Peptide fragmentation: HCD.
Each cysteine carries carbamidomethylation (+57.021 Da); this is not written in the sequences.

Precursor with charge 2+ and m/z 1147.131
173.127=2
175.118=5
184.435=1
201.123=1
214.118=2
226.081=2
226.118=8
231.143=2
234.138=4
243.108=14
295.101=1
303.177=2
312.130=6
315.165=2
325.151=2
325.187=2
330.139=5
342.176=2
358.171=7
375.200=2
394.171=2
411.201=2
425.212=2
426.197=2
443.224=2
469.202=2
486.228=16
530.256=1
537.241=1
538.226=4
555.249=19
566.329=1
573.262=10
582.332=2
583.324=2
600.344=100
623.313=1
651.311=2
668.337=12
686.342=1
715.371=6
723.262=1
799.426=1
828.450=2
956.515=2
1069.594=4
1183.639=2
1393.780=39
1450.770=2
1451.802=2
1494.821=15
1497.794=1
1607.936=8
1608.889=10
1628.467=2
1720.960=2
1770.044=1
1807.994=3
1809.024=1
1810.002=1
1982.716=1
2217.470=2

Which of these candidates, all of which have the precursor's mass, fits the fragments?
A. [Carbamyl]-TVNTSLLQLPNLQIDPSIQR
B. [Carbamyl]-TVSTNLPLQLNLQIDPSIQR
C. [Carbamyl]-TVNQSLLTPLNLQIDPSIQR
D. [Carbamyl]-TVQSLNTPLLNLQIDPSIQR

C, [Carbamyl]-TVNQSLLTPLNLQIDPSIQR. Looking at matched b and y ions, we get 10 for A, 8 for B, 15 for C and 10 for D.

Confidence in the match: 0.99
Fragment assignments:
173.13 internal SL-CO
175.12 y1
201.12 internal SL
214.12 internal VN
226.12 b2-H2O
243.11 internal NQ
303.18 y2
312.13 internal NQS-H2O
325.19 internal PLN
330.14 internal NQS
342.18 internal VNQ
358.17 b3
443.22 internal NQSL
469.20 b4-NH3
486.23 b4
555.25 b5-H2O
566.33 internal PLNLQ
573.26 b5
582.33 y5-H2O
583.32 y5-NH3
600.34 y5
668.34 b6-H2O
686.34 b6
715.37 y6
799.43 b7
828.45 y7
956.52 y8
1069.59 y9
1183.64 y10
1393.78 y12
1494.82 y13